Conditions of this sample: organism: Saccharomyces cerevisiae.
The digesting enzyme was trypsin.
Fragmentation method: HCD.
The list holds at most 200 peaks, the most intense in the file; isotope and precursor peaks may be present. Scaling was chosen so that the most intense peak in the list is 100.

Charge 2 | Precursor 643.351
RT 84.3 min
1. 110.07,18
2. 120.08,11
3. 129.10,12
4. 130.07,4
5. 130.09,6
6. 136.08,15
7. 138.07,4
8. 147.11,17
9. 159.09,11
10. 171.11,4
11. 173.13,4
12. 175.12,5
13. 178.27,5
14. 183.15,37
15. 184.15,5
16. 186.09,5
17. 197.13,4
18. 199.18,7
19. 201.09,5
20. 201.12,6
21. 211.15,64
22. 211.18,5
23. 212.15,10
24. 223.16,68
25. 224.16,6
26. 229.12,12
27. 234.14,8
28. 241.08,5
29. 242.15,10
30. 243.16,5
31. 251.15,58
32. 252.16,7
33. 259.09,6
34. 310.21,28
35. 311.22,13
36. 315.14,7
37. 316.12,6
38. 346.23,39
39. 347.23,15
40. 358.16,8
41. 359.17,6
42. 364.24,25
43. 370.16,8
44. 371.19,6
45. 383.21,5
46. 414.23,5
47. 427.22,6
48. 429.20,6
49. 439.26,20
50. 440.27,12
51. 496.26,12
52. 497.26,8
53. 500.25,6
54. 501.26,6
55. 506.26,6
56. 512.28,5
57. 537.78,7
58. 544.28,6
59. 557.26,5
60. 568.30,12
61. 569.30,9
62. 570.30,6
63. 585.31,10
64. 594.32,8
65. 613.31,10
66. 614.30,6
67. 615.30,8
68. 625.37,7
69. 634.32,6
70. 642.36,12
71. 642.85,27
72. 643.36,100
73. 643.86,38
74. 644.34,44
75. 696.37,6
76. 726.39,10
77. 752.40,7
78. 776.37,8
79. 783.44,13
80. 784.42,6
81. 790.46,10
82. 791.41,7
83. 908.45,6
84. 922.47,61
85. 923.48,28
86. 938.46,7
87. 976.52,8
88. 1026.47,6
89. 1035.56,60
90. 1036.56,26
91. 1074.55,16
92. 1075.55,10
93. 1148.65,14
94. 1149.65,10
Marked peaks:
147.11,y1
496.26,y3
696.37,y5
922.47,y7
1035.56,y8
1148.65,y9
251.15,b2
364.24,b3
790.46,b7
976.52,b8
129.10,y1-H2O
130.09,y1-NH3
346.23,b3-H2O
223.16,a2
643.36,prec^2
183.15,internal-IP-CO
201.12,internal-SL
211.15,internal-IP
427.22,internal-IPES
776.37,internal-PESLWY
110.07,H immonium
136.08,Y immonium
159.09,W immonium
212.15,internal-IP M+1
252.16,b2 M+1
347.23,b3-H2O M+1
497.26,y3 M+1
643.86,prec^2 M+1
923.48,y7 M+1
1036.56,y8 M+1
1149.65,y9 M+1
Sequence: HIIPESLWYK (confidence 0.99)
Theoretical neutral mass: 1284.6867 Da
Bonds covered: 7 of 9
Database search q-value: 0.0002
Precursor neutral mass: 1284.687 Da